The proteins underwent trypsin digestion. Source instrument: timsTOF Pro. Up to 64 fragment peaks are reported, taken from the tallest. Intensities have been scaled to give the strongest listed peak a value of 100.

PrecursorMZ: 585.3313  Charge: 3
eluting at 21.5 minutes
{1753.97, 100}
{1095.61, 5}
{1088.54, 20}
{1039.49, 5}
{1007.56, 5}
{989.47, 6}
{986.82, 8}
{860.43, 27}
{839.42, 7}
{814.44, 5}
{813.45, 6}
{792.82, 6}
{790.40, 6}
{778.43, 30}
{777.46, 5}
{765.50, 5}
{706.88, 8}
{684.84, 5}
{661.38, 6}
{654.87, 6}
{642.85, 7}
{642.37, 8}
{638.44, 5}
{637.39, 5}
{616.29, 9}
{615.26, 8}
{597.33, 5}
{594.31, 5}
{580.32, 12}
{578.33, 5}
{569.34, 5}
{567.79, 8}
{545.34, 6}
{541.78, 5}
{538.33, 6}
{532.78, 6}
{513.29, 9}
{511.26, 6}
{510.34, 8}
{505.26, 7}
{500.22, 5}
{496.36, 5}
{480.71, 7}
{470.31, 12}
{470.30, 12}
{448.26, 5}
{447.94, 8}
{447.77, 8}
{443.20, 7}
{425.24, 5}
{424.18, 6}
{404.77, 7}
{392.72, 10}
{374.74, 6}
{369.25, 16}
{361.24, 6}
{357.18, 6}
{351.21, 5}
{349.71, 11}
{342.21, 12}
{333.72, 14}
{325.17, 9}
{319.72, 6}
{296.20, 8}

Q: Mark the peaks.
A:
mz,ion
860.43,y8
989.47,y9
1088.54,y10
594.31,y11++
642.85,y12++
706.88,y13++
813.45,y16++
342.21,b4
470.31,b5
333.72,b7++
765.50,b8
447.77,b9++
654.87,b13++
374.74,b8-NH3++
1753.97,prec
296.20,PVV internal
425.24,PVVE internal

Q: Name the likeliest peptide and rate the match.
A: KAAAKPVVEAEDVAEVK (secure, 99%)

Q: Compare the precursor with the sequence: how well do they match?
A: The mass error is +5.6 ppm, as the calculated m/z is 585.3280.